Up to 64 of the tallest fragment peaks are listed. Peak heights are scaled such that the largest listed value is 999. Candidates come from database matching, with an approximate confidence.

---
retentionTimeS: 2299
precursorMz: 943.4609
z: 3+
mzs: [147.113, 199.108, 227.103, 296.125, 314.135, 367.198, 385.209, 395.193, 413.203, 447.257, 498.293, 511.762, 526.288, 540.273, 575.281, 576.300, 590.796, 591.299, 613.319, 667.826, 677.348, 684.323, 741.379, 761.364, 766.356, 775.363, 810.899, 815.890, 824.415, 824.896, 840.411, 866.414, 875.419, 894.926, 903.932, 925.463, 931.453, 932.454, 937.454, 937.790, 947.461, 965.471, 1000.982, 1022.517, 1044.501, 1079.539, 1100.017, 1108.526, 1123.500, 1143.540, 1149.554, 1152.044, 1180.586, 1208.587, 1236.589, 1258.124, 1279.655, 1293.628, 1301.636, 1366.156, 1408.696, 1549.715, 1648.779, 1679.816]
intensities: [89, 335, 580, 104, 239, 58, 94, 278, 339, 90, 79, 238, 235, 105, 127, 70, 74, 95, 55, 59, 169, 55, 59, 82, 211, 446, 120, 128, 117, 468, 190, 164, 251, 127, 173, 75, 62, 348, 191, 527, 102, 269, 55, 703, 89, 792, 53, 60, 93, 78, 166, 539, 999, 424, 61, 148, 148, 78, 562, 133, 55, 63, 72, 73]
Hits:
1. PESVISQSHPSPSSEVTGPTFTENSVK (very high, 99%)
PTMs: none
Molecular formula: C121H190N32O46
Monoisotopic mass: 2827.3512 Da
Bonds covered: 21 of 26
Protein's organism: Homo sapiens
Residues whose order the peaks leave open: P10-S11, P12-S14, N24-V26
Interpreted peaks: [(1180.586, "y11"), (1079.539, "y10"), (1022.517, "y9"), (227.103, "b2"), (1301.636, "y25 2+"), (1152.044, "y22 2+"), (937.790, "precursor-NH3 3+"), (824.896, "b16 2+"), (775.363, "b15 2+"), (1208.587, "y23 2+"), (932.454, "y18 2+"), (413.203, "b4"), (199.108, "a2"), (395.193, "b4-H2O"), (965.471, "b9"), (875.419, "b17 2+"), (314.135, "b3"), (511.762, "y9 2+"), (526.288, "b5"), (766.356, "b15-H2O 2+"), (937.454, "precursor-H2O 3+"), (840.411, "y16 2+"), (903.932, "b18 2+"), (677.348, "y6"), (1149.554, "b11"), (866.414, "b17-H2O 2+"), (1258.124, "y24 2+"), (1279.655, "y12"), (1366.156, "y26 2+"), (815.890, "b16-H2O 2+"), (575.281, "b11 2+"), (894.926, "b18-H2O 2+"), (824.415, "y7"), (540.273, "y10 2+"), (296.125, "b3-H2O"), (947.461, "b9-H2O"), (591.299, "y11 2+ 13C"), (385.209, "a4"), (447.257, "y4"), (1044.501, "y20 2+"), (147.113, "y1"), (498.293, "a5"), (1143.540, "y22-NH3 2+"), (925.463, "y8"), (590.796, "y11 2+"), (1679.816, "y16"), (1648.779, "b16"), (576.300, "y5"), (1549.715, "b15"), (1108.526, "y21 2+"), (741.379, "b7"), (1408.696, "y13"), (613.319, "b6"), (1000.982, "y19 2+"), (1100.017, "y21-NH3 2+")]

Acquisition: Organism(s): Homo sapiens. Conditions of this sample: strain: U2OS; material: cells; method: Q Exactive HF; fraction: F2. The spectra were recorded with HCD fragmentation.